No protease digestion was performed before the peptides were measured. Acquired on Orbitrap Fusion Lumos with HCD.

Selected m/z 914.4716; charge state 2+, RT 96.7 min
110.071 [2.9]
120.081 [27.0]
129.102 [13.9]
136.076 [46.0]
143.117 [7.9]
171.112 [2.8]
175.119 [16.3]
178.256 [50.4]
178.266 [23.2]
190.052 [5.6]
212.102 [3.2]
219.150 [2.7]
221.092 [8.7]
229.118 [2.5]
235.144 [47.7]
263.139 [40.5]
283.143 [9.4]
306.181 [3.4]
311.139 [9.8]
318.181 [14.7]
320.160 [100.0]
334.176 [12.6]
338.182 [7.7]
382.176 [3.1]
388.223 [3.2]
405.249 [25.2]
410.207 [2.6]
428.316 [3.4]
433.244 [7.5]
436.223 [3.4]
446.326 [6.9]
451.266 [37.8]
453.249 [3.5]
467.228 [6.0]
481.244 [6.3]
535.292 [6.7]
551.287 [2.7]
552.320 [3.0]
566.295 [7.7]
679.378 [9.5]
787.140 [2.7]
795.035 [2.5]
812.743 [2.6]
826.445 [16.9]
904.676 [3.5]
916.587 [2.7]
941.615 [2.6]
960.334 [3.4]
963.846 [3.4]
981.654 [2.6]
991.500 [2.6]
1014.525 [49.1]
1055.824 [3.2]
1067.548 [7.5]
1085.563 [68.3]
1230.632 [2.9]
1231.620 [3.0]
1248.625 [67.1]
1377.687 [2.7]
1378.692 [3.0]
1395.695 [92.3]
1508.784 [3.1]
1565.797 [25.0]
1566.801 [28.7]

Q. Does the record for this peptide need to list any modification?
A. No modification to report.

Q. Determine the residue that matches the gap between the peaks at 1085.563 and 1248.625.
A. Measured gap 163.062 versus residue mass 163.063: a match to tyrosine (Y).

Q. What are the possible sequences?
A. VYGIFYATSFLDLYR (99%)

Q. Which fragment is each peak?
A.
mz,ion
175.119,y1+
338.182,y2+
451.266,y3+
566.295,y4+
679.378,y5+
826.445,y6+
1014.525,y8+
1085.563,y9+
1248.625,y10+
1395.695,y11+
1508.784,y12+
1565.797,y13+
263.139,b2+
320.160,b3+
433.244,b4+
1067.548,y9-H2O+
235.144,a2+
405.249,a4+
143.117,GI-CO internal
171.112,GI internal
221.092,YG internal
229.118,LD internal
283.143,FY-CO internal
311.139,FY internal
318.181,GIF internal
334.176,YGI internal
382.176,FYA internal
481.244,YGIF internal
120.081,immonium F
136.076,immonium Y
1566.801,y13+ 13C